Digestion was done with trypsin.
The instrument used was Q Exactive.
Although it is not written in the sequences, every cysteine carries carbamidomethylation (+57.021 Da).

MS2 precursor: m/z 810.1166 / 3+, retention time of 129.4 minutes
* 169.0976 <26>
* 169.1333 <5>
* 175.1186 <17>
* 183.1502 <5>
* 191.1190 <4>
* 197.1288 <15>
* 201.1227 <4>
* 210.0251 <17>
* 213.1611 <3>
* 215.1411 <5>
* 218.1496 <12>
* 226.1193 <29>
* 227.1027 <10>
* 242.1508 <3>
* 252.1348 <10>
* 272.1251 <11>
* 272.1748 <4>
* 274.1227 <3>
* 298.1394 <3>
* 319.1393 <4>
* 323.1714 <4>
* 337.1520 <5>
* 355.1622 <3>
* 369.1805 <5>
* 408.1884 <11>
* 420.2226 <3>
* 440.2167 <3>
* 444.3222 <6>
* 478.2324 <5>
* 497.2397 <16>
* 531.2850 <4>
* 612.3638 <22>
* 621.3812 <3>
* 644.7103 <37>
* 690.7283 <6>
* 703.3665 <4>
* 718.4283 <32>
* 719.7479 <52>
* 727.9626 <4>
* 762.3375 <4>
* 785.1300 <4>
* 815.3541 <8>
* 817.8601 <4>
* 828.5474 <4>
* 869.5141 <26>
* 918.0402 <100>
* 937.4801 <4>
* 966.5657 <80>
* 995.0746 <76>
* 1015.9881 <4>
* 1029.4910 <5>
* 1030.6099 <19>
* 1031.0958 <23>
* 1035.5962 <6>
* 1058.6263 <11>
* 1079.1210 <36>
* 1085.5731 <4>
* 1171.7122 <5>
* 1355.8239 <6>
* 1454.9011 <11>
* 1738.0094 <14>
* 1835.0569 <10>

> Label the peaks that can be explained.
* 169.0976 = internal PA
* 197.1288 = internal LT-H2O
* 201.1227 = y2-NH3
* 215.1411 = internal LT
* 218.1496 = y2
* 226.1193 = internal PAG
* 227.1027 = internal EP
* 252.1348 = internal GPP
* 272.1251 = b3
* 298.1394 = internal AEP
* 323.1714 = internal PAGP
* 355.1622 = internal EPAG
* 369.1805 = b4
* 440.2167 = b5
* 444.3222 = y4
* 478.2324 = internal PPPAD
* 497.2397 = b6
* 719.7479 = y21³⁺
* 727.9626 = y13²⁺
* 828.5474 = y7
* 869.5141 = y16²⁺
* 918.0402 = y17²⁺
* 966.5657 = y18²⁺
* 995.0746 = y19²⁺
* 1030.6099 = y20²⁺
* 1058.6263 = y9
* 1079.1210 = y21²⁺
* 1171.7122 = y10
* 1355.8239 = y12
* 1454.9011 = y13
* 1738.0094 = y16
* 1835.0569 = y17

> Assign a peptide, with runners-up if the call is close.
* AAEPAGPPPADVALLTEIRDLLAK [confident, 99%]